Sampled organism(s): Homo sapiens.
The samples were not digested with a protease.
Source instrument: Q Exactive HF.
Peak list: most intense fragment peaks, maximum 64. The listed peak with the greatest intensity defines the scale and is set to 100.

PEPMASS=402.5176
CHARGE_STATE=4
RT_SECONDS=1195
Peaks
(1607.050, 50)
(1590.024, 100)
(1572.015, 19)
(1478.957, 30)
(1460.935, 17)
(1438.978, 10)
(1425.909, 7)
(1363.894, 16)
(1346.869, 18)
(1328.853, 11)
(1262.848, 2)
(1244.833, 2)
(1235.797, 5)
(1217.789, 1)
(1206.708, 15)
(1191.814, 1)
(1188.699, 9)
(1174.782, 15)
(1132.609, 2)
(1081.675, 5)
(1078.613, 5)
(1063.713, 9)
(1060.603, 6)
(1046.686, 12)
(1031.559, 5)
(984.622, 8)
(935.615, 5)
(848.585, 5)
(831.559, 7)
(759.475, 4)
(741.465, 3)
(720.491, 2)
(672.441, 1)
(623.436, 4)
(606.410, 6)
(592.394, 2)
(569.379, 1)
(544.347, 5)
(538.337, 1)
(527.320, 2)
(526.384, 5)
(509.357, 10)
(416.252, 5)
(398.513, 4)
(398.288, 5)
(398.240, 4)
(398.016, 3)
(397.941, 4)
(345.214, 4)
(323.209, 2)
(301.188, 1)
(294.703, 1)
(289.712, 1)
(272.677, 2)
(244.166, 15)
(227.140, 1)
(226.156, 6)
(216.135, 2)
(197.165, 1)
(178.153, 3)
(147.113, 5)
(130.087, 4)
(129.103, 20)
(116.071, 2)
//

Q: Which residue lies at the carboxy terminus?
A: K (lysine).

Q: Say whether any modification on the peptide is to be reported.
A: No modification to report.

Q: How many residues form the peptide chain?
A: It contains 14 residues.

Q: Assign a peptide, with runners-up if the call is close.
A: KIRKPPKSKKATPK (0.99)

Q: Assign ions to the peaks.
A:
* 129.103 = y1-H2O
* 130.087 = y1-NH3
* 147.113 = y1
* 216.135 = internal KS
* 226.156 = y2-H2O
* 227.140 = y2-NH3
* 244.166 = y2
* 272.677 = y5++
* 301.188 = internal KAT
* 323.209 = internal KPP
* 345.214 = y3
* 397.941 = b10+++
* 398.016 = prec-H2O++++
* 398.240 = y4-H2O
* 398.288 = b3
* 416.252 = y4
* 509.357 = b4-NH3
* 526.384 = b4
* 527.320 = y5-NH3
* 538.337 = internal PPKSK
* 544.347 = y5
* 569.379 = internal PKSKK
* 606.410 = b5-NH3
* 623.436 = b5
* 672.441 = y6
* 720.491 = b6
* 741.465 = y7-H2O
* 759.475 = y7
* 831.559 = b7-NH3
* 848.585 = b7
* 935.615 = b8
* 984.622 = y9
* 1046.686 = b9-NH3
* 1063.713 = b9
* 1081.675 = y10
* 1174.782 = b10-NH3
* 1191.814 = b10
* 1244.833 = b11-H2O
* 1262.848 = b11
* 1346.869 = b12-NH3
* 1363.894 = b12
* 1460.935 = b13
* 1478.957 = y13
* 1607.050 = prec

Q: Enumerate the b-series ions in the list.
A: b3, b4, b5, b6, b7, b8, b9, b10, b11, b12 and b13.

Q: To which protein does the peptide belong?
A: Ribonuclease P protein subunit p38 (RPP38, P78345), residues 270 to 283.